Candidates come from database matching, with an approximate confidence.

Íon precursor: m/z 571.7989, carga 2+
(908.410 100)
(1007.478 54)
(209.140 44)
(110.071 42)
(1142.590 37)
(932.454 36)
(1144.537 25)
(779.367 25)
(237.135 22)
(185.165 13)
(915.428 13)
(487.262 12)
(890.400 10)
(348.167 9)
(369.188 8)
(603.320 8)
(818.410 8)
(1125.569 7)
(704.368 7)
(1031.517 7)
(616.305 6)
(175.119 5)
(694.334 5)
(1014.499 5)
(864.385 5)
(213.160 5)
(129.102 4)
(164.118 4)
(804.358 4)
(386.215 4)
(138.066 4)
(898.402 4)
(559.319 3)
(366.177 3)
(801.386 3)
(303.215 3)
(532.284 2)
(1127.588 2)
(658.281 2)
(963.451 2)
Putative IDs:
* RTNPDSLSPR | 60%
* something else | 40%
Neutral mass: 1141.583 Da
Peak assignments: 1142.590 is p, 175.119 is y1, 559.319 is y5

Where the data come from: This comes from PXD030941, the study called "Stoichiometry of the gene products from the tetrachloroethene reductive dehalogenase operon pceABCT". Digestion of the proteins employed trypsin. What were the spectra measured on? Orbitrap Exploris 480.